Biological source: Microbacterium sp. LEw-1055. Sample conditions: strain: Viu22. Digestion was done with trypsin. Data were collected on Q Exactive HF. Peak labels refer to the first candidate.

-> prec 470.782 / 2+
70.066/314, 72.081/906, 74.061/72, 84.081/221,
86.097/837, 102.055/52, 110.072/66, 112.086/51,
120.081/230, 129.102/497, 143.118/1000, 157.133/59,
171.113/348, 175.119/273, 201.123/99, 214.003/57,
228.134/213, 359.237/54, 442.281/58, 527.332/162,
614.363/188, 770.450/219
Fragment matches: 175.119: y1 | 359.237: y3 | 527.332: y5 | 614.363: y6 | 770.450: y8 | 171.113: b2 | 228.134: b3 | 143.118: a2 | 70.066: P immonium | 72.081: V immonium | 86.097: L/I immonium | 112.086: R-17 immonium
Proposed peptide: AVGVSPAAIR
Probability: 0.99
PTMs: none
Formula: C41H73N13O12
Bonds covered: 6 of 9
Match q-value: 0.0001
Neutral mass: 939.549 Da
Order not shown by the fragments: A1-V2, P6-A7, A8-I9